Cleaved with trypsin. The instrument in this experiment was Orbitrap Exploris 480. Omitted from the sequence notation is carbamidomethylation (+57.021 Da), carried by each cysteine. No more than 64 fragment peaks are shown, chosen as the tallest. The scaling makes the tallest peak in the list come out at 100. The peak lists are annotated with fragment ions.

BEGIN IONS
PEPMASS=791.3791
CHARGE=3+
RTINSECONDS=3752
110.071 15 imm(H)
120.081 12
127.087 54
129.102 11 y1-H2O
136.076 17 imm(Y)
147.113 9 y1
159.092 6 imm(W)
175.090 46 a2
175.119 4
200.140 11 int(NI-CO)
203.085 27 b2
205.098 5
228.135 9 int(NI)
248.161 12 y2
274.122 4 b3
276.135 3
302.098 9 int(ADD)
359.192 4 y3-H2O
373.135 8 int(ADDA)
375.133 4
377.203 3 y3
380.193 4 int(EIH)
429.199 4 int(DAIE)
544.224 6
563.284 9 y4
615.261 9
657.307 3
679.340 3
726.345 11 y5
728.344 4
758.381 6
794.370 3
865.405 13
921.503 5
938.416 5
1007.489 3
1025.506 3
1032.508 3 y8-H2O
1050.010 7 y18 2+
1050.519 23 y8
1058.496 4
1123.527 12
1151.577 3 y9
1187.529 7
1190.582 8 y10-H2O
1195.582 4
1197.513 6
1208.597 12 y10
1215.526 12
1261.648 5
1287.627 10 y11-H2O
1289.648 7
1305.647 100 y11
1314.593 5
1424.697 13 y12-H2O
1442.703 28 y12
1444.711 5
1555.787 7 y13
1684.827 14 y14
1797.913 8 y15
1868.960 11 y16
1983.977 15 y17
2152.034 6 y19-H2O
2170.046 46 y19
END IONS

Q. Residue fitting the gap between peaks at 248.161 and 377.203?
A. It works out to 129.042, which fits glutamate (E) (residue mass 129.043).

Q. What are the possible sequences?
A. AMADDAIEIHPGTPNIYWETK
How sure: 99%
Competing matches: n/a

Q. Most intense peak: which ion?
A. That peak, m/z 1305.647, is y11: the last 11 residues (PGTPNIYWETK), charge 1+.

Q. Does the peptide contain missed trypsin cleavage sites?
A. None were missed.